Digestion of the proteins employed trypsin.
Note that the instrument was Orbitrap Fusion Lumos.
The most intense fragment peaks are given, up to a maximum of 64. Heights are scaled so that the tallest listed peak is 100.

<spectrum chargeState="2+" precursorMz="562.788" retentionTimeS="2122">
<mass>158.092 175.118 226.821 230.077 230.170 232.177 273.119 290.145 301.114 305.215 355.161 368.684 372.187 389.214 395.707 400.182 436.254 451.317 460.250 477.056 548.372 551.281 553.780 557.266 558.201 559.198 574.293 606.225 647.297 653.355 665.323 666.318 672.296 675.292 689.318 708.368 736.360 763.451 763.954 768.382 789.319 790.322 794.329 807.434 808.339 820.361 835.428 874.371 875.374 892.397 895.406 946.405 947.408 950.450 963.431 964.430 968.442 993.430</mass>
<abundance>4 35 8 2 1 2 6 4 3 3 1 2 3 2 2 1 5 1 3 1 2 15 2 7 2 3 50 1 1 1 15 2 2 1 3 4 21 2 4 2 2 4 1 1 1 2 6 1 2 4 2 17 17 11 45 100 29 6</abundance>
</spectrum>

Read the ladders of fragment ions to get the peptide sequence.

With a charge of 2+, the precursor at m/z 562.788 amounts to 1123.561 Da as a neutral molecule.

y ions: C-terminus first, starting mass water plus a proton (19.018):
y1 175.118: +156.100 = R
y2 290.145: +115.027 = D
y3 389.214: +99.069 = V
y4 460.250: +71.036 = A
y5 574.293: +114.043 = N
y6 689.318: +115.025 = D
The whole peptide (MH+) lies 435.25 above the last y ion, matching M with the terminal +304.21

b ladder as read from the N-terminus, with a proton (1.007) as the base:
b1 436.254: +435.247 = M with the terminal +304.21
b2 551.281: +115.027 = D
b3 665.323: +114.042 = N
b4 736.360: +71.037 = A
b5 835.428: +99.068 = V
b6 950.450: +115.022 = D
Last b -> MH+ - H2O (whole peptide): 156.11 = R

For the matched peptide, (+304.21)-MDNAVDR, the calculated mass is 1123.562 Da.

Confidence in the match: 99%
Interpreted peaks: y1-NH3 at 158.092; y1 at 175.118; int(DN) at 230.077; y2-NH3 at 273.119; y2 at 290.145; int(DNA) at 301.114; whole tag at 305.215; y3-NH3 at 372.187; y3 at 389.214; int(DNAV) at 400.182; b1 at 436.254; y4 at 460.250; b2 at 551.281; precursor-H2O++ at 553.780; y5-NH3 at 557.266; y5 at 574.293; b3 at 665.323; y6-NH3 at 672.296; y6 at 689.318; a4 at 708.368; b4 at 736.360; a5 at 807.434; b5 at 835.428; b6 at 950.450